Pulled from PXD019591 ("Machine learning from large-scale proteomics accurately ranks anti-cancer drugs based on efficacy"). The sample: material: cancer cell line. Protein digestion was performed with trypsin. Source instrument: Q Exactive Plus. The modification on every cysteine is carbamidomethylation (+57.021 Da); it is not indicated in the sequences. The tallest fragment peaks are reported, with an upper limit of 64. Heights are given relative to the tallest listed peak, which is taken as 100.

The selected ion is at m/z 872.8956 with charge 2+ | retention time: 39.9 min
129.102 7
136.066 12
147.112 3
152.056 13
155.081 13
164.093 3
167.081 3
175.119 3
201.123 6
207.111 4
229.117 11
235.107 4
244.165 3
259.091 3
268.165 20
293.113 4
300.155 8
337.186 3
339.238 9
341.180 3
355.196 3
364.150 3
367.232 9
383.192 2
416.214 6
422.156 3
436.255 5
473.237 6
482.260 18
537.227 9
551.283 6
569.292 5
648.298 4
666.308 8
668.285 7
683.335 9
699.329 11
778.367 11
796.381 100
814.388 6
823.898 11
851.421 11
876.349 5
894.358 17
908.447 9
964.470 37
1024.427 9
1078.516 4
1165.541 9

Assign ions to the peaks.
y1 at 147.112 | y7 at 894.358 | b2 at 155.081 | b3 at 268.165 | b4 at 367.232 | b5 at 482.260 | b6 at 569.292 | b7 at 683.335 | b9 at 851.421 | y1-H2O at 129.102 | y4-H3PO4 at 473.237 | y6-H3PO4 at 699.329 | y7-H3PO4 at 796.381 | y7-H2O at 876.349 | y9-H3PO4 at 964.470 | y10-H3PO4 at 1078.516 | y11-H3PO4 at 1165.541 | b6-H2O at 551.283 | b7-NH3 at 666.308 | a4 at 339.238 | precursor-H3PO4++ at 823.898

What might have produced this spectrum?
PGLVDSNPAPPES[Phospho]QEK - 99%

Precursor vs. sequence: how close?
Using the theoretical m/z of 872.8931, one obtains an error of +2.9 ppm.

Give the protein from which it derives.
Cytochrome c oxidase copper chaperone (COX17, Q14061), residues 2 to 17.

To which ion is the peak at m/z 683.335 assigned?
The ion b7 accounts for m/z 683.335: the first 7 residues (PGLVDSN), charge 1+.

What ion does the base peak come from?
That's y7-H3PO4 at m/z 796.381, in other words the last 7 residues (PPESQEK), charge 1+ after loss of phosphoric acid.